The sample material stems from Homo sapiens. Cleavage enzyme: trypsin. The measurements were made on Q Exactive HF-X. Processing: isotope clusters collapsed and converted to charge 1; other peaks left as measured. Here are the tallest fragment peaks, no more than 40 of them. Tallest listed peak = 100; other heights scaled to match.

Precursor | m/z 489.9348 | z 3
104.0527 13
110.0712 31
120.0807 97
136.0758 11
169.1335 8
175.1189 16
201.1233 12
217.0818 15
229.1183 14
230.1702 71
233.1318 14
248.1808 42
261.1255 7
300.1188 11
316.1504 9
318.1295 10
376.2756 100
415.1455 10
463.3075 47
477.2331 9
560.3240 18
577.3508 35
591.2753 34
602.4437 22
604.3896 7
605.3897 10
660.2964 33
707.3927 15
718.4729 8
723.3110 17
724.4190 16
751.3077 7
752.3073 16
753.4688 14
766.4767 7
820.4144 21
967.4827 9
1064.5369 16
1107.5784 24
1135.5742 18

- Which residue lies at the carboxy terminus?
  Lysine, i.e. K.

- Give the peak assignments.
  {"120.08": "immonium F", "201.12": "a2", "229.12": "b2", "230.17": "tag ion", "300.12": "internal TSE-H2O", "316.15": "internal SEV", "318.13": "internal TSE", "376.28": "y1", "463.31": "y2", "560.32": "y3-NH3", "577.35": "y3", "707.39": "y4-NH3", "724.42": "y4"}

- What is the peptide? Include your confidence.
  LDTSEVVFNSK[TMT6plex]
Reliability: 0.99
Other candidates: none

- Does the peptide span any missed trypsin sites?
  Missed sites: 0.

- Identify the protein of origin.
  Galectin-7 (LGALS7, P47929), residues 55 to 65.